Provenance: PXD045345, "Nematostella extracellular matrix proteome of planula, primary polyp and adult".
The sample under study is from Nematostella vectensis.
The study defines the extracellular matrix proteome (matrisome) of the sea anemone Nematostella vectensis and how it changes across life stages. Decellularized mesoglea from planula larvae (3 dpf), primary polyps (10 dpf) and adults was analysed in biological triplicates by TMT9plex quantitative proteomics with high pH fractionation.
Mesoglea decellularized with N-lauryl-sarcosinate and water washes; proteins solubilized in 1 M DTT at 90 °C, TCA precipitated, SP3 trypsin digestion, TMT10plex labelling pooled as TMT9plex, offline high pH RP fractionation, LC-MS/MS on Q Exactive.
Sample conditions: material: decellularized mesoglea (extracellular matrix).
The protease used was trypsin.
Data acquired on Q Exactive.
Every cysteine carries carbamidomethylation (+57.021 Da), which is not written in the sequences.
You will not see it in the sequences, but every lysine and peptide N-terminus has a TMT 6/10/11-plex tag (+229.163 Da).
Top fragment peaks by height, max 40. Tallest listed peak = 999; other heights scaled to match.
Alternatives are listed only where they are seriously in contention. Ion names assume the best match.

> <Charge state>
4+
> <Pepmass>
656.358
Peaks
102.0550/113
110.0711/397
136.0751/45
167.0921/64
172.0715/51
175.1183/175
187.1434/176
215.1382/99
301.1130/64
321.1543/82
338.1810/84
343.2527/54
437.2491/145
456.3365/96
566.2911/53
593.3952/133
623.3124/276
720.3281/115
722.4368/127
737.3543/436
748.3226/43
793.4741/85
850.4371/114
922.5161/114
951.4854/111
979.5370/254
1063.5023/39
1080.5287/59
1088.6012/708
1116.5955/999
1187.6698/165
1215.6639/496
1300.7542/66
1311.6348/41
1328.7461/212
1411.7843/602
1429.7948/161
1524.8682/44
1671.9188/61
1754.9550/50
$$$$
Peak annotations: 175.12 (y(1) +R), 338.18 (y(2) +Y), 437.25 (y(3) +V), 566.29 (y(4) +E), 623.31 (y(5) +G), 737.35 (y(6) +N), 850.44 (y(7) +L), 951.49 (y(8) +T), 1080.53 (y(9) +E), 343.25 (b(1) +I), 456.34 (b(2) +L), 593.40 (b(3) +H), 722.44 (b(4) +E), 793.47 (b(5) +A), 922.52 (b(6) +E), 979.54 (b(7) +G), 1116.60 (b(8) +H), 1215.66 (b(9) +V), 1328.75 (b(10) +I), 1429.79 (b(11) +T), 1671.92 (b(13) +LE), 321.15 (y(2)-17), 720.33 (y(6)-17), 1063.50 (y(9)-17), 1411.78 (b(11)-18), 1524.87 (b(12)-18), 1754.96 (b(14)-18), 1088.60 (a(8)), 1187.67 (a(9)), 1300.75 (a(10)), 172.07 (internal NG), 187.14 (internal IT-28), 215.14 (internal IT), 301.11 (internal NGE), 102.06 (imm(E)), 110.07 (imm(H)), 136.08 (imm(Y))
Proposed peptide: ILHEAEGHVITLETLNGEVYR
Estimated probability: 0.99
Modified residues: only the fixed ones; Molecular formula: C114[13C]4H189N30[15N]O36; Theoretical neutral mass: 2621.4016 Da; Intensity explained: 98%; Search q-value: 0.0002; Source protein: Small nuclear ribonucleoprotein Sm D3 (NEMVEDRAFT_v1g86522, A7RM92); Protein positions: 9-29; Species: Nematostella vectensis; Residues whose order the peaks leave open: none